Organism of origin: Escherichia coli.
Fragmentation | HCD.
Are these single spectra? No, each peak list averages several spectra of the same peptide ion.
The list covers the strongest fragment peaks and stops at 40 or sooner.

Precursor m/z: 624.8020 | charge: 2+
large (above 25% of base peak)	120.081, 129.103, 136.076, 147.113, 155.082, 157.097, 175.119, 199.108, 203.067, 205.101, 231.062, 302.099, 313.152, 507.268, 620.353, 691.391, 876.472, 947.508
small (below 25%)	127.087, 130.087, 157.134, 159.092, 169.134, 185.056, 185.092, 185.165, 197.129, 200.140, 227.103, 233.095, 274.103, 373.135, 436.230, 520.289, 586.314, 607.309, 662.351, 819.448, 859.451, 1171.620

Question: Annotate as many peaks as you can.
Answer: y3 +NRF = 436.230, y4 +A = 507.268, y5 +I = 620.353, y6 +A = 691.391, y7 +Q = 819.448, y8 +G = 876.472, y9 +A = 947.508, b2 +DD = 231.062, b3 +A = 302.099, b4 +A = 373.135, y8-NH3 = 859.451, a2 = 203.067, a3 = 274.103, Imm-F = 120.081

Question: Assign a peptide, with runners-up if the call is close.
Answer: DDAAGQAIANRF
Confidence: 0.99
Could also be: none close

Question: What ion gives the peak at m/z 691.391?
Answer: m/z 691.391 is assigned as y6, that is, the last 6 residues (AIANRF), charge 1+.

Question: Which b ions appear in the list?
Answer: b2, b3 and b4.